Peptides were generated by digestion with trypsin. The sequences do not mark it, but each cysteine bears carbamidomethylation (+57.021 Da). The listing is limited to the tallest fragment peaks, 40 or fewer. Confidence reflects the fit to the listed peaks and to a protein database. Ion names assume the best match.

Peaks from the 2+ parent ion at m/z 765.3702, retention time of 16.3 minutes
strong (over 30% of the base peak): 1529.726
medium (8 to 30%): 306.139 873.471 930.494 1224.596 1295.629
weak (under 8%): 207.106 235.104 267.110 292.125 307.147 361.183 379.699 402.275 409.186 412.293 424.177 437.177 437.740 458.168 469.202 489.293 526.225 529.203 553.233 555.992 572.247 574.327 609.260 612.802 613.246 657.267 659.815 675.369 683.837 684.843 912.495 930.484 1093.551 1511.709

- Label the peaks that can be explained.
  235.104  b2
306.139  b3
402.275  y3
409.186  a4
437.177  b4
574.327  y5
612.802  y11++
657.267  b6
675.369  y6
683.837  y13++
873.471  y8
912.495  y9-H2O
930.494  y9
1093.551  y10
1224.596  y11
1295.629  y12
1529.726  precursor

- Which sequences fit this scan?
  YAAMYGPTTGDKVR
Confidence: almost certain

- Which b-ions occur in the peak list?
  b2, b3, b4 and b6.